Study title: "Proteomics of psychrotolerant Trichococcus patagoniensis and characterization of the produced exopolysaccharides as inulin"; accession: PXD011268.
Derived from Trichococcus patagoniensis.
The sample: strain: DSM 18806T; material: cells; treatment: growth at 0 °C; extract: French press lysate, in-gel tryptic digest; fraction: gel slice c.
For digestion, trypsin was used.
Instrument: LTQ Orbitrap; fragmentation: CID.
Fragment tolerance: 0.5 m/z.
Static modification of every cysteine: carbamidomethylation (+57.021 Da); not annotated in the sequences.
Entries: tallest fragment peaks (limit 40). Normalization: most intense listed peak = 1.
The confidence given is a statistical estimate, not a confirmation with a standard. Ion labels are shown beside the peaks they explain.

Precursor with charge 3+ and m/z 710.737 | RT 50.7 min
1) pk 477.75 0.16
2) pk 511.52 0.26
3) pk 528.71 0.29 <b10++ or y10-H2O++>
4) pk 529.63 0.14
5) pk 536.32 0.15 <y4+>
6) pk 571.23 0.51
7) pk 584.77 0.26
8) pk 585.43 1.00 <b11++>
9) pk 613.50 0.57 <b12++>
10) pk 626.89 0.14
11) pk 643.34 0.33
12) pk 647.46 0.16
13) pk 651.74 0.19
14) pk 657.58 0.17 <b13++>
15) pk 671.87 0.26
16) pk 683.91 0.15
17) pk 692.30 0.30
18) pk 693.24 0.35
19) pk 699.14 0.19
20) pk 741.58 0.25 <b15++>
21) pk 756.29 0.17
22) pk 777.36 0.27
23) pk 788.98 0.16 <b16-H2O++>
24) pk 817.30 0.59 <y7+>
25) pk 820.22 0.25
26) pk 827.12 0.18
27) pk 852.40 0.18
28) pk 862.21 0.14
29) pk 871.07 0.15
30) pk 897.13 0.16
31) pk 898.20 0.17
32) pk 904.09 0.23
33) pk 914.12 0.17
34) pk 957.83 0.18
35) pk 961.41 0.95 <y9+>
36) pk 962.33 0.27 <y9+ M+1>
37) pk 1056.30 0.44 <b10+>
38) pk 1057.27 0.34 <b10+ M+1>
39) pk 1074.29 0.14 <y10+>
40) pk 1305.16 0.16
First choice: VPAFDKVEAVIGSPALFLEK (prob. 90%)
Chemical formula: C101H160N22O28
Theoretical neutral mass: 2129.1772 Da
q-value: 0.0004
Protein's organism: Trichococcus patagoniensis
Observed mass: 2129.189 Da
Residues the ladder does not order: V1-V10, P14-A15, F17-K20